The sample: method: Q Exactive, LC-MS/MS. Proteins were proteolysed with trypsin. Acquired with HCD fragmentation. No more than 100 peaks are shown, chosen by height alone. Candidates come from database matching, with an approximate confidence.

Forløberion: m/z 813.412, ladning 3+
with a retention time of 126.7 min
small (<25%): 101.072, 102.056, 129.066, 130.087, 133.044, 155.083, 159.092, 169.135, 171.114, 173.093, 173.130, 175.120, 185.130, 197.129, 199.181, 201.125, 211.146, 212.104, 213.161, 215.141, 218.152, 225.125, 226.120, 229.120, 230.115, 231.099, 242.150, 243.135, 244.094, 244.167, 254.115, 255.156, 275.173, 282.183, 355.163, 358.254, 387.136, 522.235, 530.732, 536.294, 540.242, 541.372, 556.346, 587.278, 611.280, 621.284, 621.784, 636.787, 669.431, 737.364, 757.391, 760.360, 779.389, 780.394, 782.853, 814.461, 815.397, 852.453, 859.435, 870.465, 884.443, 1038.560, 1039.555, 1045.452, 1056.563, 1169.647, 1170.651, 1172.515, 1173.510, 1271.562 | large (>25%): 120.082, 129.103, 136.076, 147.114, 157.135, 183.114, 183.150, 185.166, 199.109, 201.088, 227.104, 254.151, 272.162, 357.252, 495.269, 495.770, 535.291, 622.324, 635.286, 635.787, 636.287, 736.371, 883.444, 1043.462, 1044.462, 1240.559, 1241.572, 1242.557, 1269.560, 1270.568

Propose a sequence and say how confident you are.
- EAATQGAKIVSLPEC[Carbamidomethyl]FNSPYGAK (prob. 99%)

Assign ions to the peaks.
101.072 (immonium Q); 102.056 (a1); 120.082 (immonium F); 129.103 (y1-18); 130.087 (y1-17); 133.044 (immonium C(cam)); 136.076 (immonium Y); 147.114 (y1); 173.093 (a2); 201.088 (b2); 201.125 (y2-17); 218.152 (y2); 254.115 (b3-18); 275.173 (y3); 355.163 (b4-18); 387.136 (PEC[Carbamidomethyl] internal); 522.235 (y9(2+)); 535.291 (y5); 536.294 (y5 M+1); 540.242 (b6-18); 611.280 (b7-18); 622.324 (y6); 635.286 (y11(2+)); 635.787 (y11(2+) M+1); 636.287 (y11(2+) M+2); 636.787 (y11(2+) M+3); 736.371 (y7); 757.391 (b8); 852.453 (b9-18); 870.465 (b9); 883.444 (y8); 884.443 (y8 M+1); 1038.560 (b11-18); 1039.555 (b11-18 M+1); 1043.462 (y9); 1044.462 (y9 M+1); 1056.563 (b11); 1169.647 (b12); 1170.651 (b12 M+1); 1172.515 (y10); 1173.510 (y10 M+1); 1269.560 (y11); 1270.568 (y11 M+1); 1271.562 (y11 M+2)

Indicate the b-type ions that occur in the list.
b2, b8, b9, b11 and b12.

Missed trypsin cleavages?
The missed-cleavage count is 1, with no cut after K8.

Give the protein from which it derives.
Omega-amidase NIT2 (NIT2, Q9NQR4), residues 30 to 52.